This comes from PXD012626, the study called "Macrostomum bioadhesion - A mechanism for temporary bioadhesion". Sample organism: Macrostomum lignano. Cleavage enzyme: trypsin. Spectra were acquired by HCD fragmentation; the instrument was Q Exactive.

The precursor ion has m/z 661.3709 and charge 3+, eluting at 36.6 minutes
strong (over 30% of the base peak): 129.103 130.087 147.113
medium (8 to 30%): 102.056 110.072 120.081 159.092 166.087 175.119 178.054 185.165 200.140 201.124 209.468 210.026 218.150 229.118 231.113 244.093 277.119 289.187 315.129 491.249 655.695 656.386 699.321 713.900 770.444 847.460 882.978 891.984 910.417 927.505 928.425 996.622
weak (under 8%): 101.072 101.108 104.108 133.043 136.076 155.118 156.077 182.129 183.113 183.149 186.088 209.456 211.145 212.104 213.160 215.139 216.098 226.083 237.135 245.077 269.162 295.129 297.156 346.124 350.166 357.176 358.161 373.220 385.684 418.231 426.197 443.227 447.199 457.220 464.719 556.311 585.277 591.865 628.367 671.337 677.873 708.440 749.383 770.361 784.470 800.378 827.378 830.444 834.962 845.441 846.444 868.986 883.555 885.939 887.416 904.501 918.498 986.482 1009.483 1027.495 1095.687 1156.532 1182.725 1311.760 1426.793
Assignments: 147.113 y1+ | 218.150 y2+ | 289.187 y3+ | 418.231 y4+ | 628.367 y6+ | 784.470 y7+ | 996.622 y9+ | 1095.687 y10+ | 1182.725 y11+ | 591.865 y11++ | 1311.760 y12+ | 656.386 y12++ | 1426.793 y13+ | 713.900 y13++ | 770.444 y14++ | 834.962 y15++ | 891.984 y16++ | 927.505 y17++ | 200.140 b2+ | 443.227 b4+ | 556.311 b5+ | 671.337 b6+ | 800.378 b7+ | 887.416 b8+ | 986.482 b9+ | 677.873 b12++ | 847.460 b15++ | 882.978 b16++ | 918.498 b17++ | 129.103 y1-H2O+ | 130.087 y1-NH3+ | 201.124 y2-NH3+ | 182.129 b2-H2O+ | 183.113 b2-NH3+ | 297.156 b3-NH3+ | 426.197 b4-NH3+ | 101.108 a1+ | 655.695 precursor-NH3+++ | 183.149 int. PI-CO | 185.165 int. VI-CO | 186.088 int. AN | 211.145 int. PI | 213.160 int. VI | 216.098 int. NE-CO | 226.083 int. NE-H2O | 229.118 int. LD | 244.093 int. NE | 245.077 int. DE | 315.129 int. ANE | 357.176 int. NEL | 358.161 int. ELD | 102.056 immonium E
Likeliest peptide: KANELDESVIVRPIEAAK 99%
PTMs: none
Molecular formula: C86H148N24O29
Intensity explained: 62%
Backbone bonds with an ion: 15 of 17
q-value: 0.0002
Measured neutral mass: 1981.091 Da
Residues whose order the peaks leave open: I10-V11, P13-I14